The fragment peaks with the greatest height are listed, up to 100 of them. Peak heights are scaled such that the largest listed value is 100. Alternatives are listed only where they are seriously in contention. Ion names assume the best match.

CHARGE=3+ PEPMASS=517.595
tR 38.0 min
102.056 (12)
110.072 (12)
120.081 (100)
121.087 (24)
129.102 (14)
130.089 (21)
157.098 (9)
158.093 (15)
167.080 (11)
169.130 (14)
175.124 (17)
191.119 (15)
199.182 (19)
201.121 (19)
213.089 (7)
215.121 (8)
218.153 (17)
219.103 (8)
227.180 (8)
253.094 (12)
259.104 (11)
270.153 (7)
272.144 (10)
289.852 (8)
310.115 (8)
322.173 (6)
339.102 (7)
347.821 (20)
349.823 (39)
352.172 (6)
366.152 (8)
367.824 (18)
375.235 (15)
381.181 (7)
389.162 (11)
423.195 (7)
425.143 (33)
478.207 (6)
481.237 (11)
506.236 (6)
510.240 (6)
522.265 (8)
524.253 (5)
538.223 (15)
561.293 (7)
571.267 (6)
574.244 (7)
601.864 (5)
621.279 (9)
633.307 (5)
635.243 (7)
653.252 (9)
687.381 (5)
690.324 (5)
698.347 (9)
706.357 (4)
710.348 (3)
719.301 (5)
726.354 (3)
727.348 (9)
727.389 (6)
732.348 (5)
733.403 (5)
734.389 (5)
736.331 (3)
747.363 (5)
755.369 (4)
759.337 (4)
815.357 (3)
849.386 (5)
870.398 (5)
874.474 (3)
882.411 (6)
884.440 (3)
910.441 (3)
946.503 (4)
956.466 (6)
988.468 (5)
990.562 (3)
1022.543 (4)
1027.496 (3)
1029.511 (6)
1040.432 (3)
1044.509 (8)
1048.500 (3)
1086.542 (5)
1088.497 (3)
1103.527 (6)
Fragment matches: {"y2": 218.153, "y5": 561.293, "y6": 698.347, "y7": 755.369, "y8": 870.398, "y1-18": 129.102, "y1-17": 130.089, "y2-17": 201.121, "y4-17^2+": 215.121, "y5-18^2+": 272.144, "y10-18": 1048.500, "y13-18^2+": 710.348, "a2": 199.182, "imm E": 102.056, "imm H": 110.072}
Putative IDs:
1. LLEEPVDGHDIDAK: probable
Share of listed intensity explained: 19%; Cleavages seen: 5 of 13; Protein match: Uncharacterized Zn-ribbon-containing protein involved in phosphonate metabolism (Cgl1063, Q8NRI5); Precursor neutral mass: 1549.763 Da

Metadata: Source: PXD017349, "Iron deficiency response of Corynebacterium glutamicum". The sample material stems from Corynebacterium glutamicum ATCC 13032. Sample conditions: strain: ATCC 13032; genotype: wild type; material: cells; medium: glucose minimal medium; time: late exponential phase; treatment: regular iron; dose: 36 µM iron. Digest: trypsin. The instrument used was TripleTOF 6600.